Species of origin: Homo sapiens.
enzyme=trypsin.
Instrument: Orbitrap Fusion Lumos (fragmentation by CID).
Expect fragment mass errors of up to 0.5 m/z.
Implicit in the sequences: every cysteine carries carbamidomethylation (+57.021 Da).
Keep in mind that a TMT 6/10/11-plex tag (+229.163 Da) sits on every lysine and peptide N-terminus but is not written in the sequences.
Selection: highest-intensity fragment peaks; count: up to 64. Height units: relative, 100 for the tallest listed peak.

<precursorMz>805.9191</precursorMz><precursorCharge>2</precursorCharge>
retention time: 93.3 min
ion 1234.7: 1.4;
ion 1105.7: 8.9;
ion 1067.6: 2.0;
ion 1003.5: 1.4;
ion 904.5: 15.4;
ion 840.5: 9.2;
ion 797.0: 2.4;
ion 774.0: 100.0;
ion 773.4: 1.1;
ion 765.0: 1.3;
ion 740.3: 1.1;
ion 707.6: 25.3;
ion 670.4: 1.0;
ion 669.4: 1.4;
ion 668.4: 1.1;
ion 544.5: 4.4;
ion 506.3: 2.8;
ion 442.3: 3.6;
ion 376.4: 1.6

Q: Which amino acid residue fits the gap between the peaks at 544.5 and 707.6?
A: Delta = 163.1; match: tyrosine (Y) (residue mass 163.1).

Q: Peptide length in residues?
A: It contains 9 residues.

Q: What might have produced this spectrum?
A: M(ox)EPWDYPAK
Estimated probability: 99%

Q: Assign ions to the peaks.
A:
| m/z | ion |
|---|---|
| 707.6 | y4 |
| 904.5 | b5 |
| 1105.7 | y7 |
| 544.5 | y3 |
| 506.3 | b2 |
| 797.0 | precursor-H2O++ |
| 1067.6 | b6 |
| 376.4 | y1 |
| 1234.7 | y8 |

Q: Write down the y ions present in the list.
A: y1, y3, y4, y7 and y8.

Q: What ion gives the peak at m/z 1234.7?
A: The ion at m/z 1234.7 is y8, corresponding to the last 8 residues (EPWDYPAK), charge 1+.

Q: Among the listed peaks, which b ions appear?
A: b2, b5 and b6.